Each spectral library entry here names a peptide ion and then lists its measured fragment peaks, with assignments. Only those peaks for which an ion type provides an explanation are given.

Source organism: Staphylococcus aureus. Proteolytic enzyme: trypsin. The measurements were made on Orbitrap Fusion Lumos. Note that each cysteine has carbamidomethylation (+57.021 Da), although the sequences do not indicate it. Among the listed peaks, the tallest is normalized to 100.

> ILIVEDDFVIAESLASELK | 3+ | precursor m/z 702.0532
m/z=120.08, int=44, ann=imm F
m/z=147.11, int=18, ann=y1
m/z=199.18, int=43, ann=a2
m/z=227.17, int=42, ann=b2
m/z=459.17, int=21, ann=internal-VEDD
m/z=476.27, int=31, ann=y4
m/z=547.31, int=47, ann=y5
m/z=747.43, int=56, ann=y7
m/z=798.43, int=30, ann=b7
m/z=876.47, int=78, ann=y8
m/z=945.50, int=66, ann=b8
m/z=947.50, int=100, ann=y9
m/z=1060.59, int=69, ann=y10
Confidence in the match: almost certain